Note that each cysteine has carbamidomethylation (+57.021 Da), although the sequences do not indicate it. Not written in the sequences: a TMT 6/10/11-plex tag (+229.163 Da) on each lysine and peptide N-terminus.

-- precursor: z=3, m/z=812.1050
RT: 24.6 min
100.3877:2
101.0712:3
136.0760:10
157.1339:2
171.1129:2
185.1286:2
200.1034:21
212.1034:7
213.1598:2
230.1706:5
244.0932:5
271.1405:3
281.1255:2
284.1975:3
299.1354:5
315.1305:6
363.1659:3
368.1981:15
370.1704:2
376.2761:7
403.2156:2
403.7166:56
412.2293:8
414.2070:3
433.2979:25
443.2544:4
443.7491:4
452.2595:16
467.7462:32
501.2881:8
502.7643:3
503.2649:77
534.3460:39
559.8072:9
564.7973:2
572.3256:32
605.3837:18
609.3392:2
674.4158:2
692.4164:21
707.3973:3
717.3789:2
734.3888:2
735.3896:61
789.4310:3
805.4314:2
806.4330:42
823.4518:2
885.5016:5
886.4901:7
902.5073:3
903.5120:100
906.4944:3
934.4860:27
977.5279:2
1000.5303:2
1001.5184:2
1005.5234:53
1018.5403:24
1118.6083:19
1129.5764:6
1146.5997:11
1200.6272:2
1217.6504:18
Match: AAEAYAQAIVAQDPNSATGK - 99%
Mods: only the fixed ones | Theoretical neutral mass: 2433.2905 Da | Error: +1.1 ppm | Explained intensity: 74% | Bond coverage: 15 of 19 | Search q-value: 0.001 | Neutral mass: 2433.293 Da
What each peak is: y7 903.5120, b5 735.3896, b8 1005.5234, b6 806.4330, y3 534.3460, b4 572.3256, b7 934.4860, y2 433.2979, y8 1018.5403, AQ internal 200.1034, y5 692.4164, b9 1118.6083, y4 605.3837, prec 2+ 1217.6504, y7 2+ 452.2595, y9 1146.5997, Imm-Y 136.0760, b3 501.2881, y1 376.2761, y7-NH3 886.4901, PN internal 212.1034, AQD internal 315.1305, y9-NH3 1129.5764, intact tag 230.1706, PNS internal 299.1354, y7-H2O 885.5016, QD internal 244.0932, y7-H2O 2+ 443.2544, y7-NH3 2+ 443.7491, AQA internal 271.1405, YAQ internal 363.1659, a7 906.4944, Imm-Q 101.0712, a5 707.3973, AIV internal 284.1975, y6-NH3 789.4310, VA internal 171.1129, IV internal 213.1598, y8-H2O 1000.5303, y8-NH3 1001.5184, AI internal 185.1286, b5-H2O 717.3789, PNS-H2O internal 281.1255, PNSA internal 370.1704, y9-H2O 2+ 564.7973, a8 977.5279, AI-CO internal 157.1339

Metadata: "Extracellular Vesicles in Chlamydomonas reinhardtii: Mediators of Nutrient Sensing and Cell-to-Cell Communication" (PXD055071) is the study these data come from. Organism: Chlamydomonas reinhardtii. Recorded for this sample: material: extracellular vesicles from culture medium. Digestion of the proteins employed trypsin. Fragmentation was carried out by HCD, with Orbitrap Fusion as the instrument.